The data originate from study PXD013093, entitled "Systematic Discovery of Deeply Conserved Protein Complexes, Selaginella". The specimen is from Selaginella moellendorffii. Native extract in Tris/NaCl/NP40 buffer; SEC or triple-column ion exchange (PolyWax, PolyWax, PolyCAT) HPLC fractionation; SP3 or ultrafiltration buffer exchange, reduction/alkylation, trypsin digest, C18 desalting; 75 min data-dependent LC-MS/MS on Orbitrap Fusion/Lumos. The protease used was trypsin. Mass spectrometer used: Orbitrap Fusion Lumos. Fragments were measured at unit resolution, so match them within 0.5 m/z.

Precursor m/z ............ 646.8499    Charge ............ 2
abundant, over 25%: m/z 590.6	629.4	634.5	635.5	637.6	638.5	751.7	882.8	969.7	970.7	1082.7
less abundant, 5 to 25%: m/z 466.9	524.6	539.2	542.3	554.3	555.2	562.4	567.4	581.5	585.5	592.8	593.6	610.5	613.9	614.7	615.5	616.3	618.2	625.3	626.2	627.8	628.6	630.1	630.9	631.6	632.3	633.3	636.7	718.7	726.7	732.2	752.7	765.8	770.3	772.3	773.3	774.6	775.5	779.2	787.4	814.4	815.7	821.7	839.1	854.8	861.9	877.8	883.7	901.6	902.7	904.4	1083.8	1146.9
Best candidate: LPISMIAQYEK [confident, 99%]
Modifications: none | Molecular formula: C59H97N13O17S | Monoisotopic mass: 1291.6846 Da | Mass error: +0.5 ppm | Bond coverage: 9 of 10 | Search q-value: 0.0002 | Observed mass: 1291.685 Da
Peak identities:
ion	m/z
y4	567.4
y10^2+	590.6
y5	638.5
b7	726.7
y6	751.7
b8	854.8
y7	882.8
y7 isotope	883.7
y8	969.7
y8 isotope	970.7
y9	1082.7
y9 isotope	1083.8
b10	1146.9